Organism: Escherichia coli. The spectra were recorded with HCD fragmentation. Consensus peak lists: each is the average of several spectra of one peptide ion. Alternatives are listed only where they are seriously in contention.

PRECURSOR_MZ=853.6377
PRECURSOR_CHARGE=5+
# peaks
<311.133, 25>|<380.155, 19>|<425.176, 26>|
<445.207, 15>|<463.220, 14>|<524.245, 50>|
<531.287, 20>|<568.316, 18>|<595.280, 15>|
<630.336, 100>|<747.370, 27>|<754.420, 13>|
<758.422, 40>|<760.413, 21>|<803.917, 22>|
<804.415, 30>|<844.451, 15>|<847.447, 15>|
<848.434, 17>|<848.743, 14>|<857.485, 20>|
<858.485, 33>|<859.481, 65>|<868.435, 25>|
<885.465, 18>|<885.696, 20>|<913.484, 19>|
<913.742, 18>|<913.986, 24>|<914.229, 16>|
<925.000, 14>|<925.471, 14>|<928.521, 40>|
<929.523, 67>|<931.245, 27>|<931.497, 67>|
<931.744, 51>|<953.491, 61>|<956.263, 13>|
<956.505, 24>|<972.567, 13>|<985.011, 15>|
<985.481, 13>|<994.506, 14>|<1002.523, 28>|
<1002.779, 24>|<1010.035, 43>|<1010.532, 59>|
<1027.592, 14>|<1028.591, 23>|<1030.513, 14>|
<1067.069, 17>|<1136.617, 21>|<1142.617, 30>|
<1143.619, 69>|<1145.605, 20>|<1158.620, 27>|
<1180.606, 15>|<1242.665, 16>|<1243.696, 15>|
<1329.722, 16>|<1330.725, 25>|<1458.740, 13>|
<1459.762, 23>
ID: EQANVALMFLTGRDN(deam)EVDKILGLEIGADDYITKPFNPR
Confidence: high
Elemental formula: C189H299N49O61S
Matched intensity: 36%
Bond coverage: 10 of 37
Organism: Escherichia coli
Identified fragments: 630.336 -> y(5), 758.422 -> y(6), 859.481 -> y(7), 972.567 -> y(8), 568.316 -> y(9)^2+, 747.370 -> y(13)^2+, 803.917 -> y(14)^2+, 868.435 -> y(15)^2+, 953.491 -> y(17)^2+, 1010.035 -> y(18)^2+, 311.133 -> b(3)-H2O, 425.176 -> b(4)-H2O, 524.245 -> b(5)-H2O, 595.280 -> b(6)-H2O, 804.415 -> y(14)^2+ isotope, 1010.532 -> y(18)^2+ isotope